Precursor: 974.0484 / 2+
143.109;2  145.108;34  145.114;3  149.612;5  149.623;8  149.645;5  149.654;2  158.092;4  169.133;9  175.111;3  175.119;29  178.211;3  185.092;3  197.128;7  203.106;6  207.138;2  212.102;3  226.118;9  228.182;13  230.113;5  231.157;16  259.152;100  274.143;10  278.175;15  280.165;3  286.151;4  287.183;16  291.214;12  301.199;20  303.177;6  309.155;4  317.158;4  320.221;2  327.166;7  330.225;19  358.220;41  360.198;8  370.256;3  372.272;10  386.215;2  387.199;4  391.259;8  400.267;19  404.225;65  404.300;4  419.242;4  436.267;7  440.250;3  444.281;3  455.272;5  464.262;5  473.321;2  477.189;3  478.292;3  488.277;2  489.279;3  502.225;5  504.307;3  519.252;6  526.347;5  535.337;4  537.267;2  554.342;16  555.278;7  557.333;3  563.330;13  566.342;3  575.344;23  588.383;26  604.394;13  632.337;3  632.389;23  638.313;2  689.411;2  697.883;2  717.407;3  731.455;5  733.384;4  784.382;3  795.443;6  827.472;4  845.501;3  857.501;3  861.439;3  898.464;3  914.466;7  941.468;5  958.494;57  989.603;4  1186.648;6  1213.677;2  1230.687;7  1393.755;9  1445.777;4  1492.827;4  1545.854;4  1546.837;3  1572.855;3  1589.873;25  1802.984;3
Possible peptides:
  [iTRAQ4plex]-NVPVYK[iTRAQ4plex]PQTLDTQR, probability 99%
PTMs: an iTRAQ 4-plex tag on the N-terminus and an iTRAQ 4-plex tag on K6
Molecular formula: C81[13C]6H143N23[15N]2O25
Mass error: -0.3 ppm
Matched intensity: 63%
Cleavages seen: 13 of 13
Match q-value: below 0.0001
Order not fixed by the main ion series: none
Fragment annotation: 145.108 intact tag, 158.092 y1-NH3, 169.133 internal VP-CO, 175.119 y1, 197.128 internal VP, 212.102 internal QT-H2O, 226.118 internal PQ, 230.113 internal QT, 231.157 a1, 259.152 b1, 286.151 y2-NH3, 303.177 y2, 309.155 internal PQT-H2O, 327.166 internal PQT, 330.225 a2, 358.220 b2, 370.256 internal K[iTRAQ4plex]P, 386.215 y3-H2O, 387.199 y3-NH3, 404.225 y3, 436.267 internal YK[iTRAQ4plex], 440.250 internal PQTL, 455.272 b3, 502.225 y4-NH3, 519.252 y4, 526.347 a4, 535.337 internal VYK[iTRAQ4plex], 554.342 b4, 555.278 internal PQTLD, 632.337 y5, 632.389 internal PVYK[iTRAQ4plex], 689.411 a5, 717.407 b5, 733.384 y6, 795.443 y12(2+), 857.501 internal PVYK[iTRAQ4plex]PQ, 861.439 y7, 941.468 y8-NH3, 958.494 y8, 989.603 b6, 1230.687 y9, 1393.755 y10, 1492.827 y11, 1572.855 y12-NH3, 1589.873 y12

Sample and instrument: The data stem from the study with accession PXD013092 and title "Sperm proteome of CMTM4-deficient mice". The origin of the sample is Mus musculus. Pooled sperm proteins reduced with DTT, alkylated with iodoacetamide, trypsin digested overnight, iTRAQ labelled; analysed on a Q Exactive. Sample details: material: sperm; itraq mix: Cmtm4 knockout and wild type. Digest: trypsin. Instrument used: Q Exactive.